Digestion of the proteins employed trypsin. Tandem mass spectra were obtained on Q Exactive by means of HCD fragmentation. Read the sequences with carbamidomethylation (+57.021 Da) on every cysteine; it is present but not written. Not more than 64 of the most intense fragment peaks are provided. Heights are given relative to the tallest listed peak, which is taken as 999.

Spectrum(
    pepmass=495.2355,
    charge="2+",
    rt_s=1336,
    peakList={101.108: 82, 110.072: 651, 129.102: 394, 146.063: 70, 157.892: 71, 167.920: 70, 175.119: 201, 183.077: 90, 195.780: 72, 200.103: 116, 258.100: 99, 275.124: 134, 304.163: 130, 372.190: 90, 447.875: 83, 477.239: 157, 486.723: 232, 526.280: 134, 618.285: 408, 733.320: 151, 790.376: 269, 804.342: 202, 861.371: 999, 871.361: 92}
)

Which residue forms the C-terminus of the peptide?
Arginine, symbol R.

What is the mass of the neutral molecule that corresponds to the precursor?
It is 988.456 Da, since (m/z − 1.00728) × 2 gives that value.

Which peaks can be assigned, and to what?
175.119 [y1] | 304.163 [y2] | 618.285 [y5] | 733.320 [y6] | 804.342 [y7] | 861.371 [y8] | 372.190 [b4] | 101.108 [a1] | 486.723 [prec-NH3²⁺]

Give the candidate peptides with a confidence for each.
KGADGQEER (very high, 99%)

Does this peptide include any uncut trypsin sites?
Cleavage was missed after K1, for a total of 1.

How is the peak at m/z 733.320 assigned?
Peak at m/z 733.320, assigned y6: the last 6 residues (DGQEER), charge 1+.